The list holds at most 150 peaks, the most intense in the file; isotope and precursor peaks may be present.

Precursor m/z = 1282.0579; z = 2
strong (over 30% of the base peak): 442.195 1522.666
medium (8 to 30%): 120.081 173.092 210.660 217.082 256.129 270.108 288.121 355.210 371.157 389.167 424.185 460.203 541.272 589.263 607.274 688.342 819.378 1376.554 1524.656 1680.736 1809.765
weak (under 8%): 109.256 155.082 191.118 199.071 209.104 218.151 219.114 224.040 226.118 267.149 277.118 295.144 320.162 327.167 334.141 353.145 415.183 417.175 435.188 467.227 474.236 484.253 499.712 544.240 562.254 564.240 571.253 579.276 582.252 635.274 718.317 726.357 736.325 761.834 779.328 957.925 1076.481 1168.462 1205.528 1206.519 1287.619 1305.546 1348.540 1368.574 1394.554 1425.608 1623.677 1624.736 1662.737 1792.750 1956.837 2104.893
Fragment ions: 120.081 Imm-F, 155.082 internal PG, 173.092 internal TA, 191.118 internal AF-CO, 199.071 b_2-H2O, 209.104 internal HA, 217.082 b_2, 218.151 y_2, 219.114 internal AF, 256.129 internal GTP, 267.149 internal FF-CO, 270.108 b_3-H2O, 277.118 internal FE, 288.121 b_3, 295.144 internal FF, 320.162 internal TAF, 334.141 internal FEG, 355.210 y_3, 371.157 b_4-H2O, 389.167 b_4, 424.185 internal FFE, 435.188 internal FEGT, 442.195 b_5-H2O, 460.203 b_5, 467.227 y_4-NH3, 484.253 y_4, 541.272 y_5, 579.276 a_6, 589.263 b_6-H2O, 607.274 b_6, 688.342 y_6, 736.325 b_7-H2O, 761.834 y_13(2+), 819.378 y_7, 1076.481 y_9, 1205.528 y_10, 1368.574 y_11, 1425.608 y_12, 1522.666 y_13, 1662.737 y_15-H2O, 1680.736 y_15, 1792.750 y_16-NH3, 1809.765 y_16, 1956.837 y_17
Candidates, best first:
1. DTATAFFEGTPGYEEQMFGEHAK (confident, 99%)
Elemental formula: C114H159N27O39S
Error: +0.1 ppm
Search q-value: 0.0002
From protein: tRNA hydroxylation protein P1 (trhP1, O32034)
Position in protein: 313-335

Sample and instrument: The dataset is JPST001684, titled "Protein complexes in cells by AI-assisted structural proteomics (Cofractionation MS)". Species: Bacillus subtilis subsp. subtilis str. 168. The sample: strain: 168. The digesting enzyme was trypsin. Spectra were acquired on Q Exactive.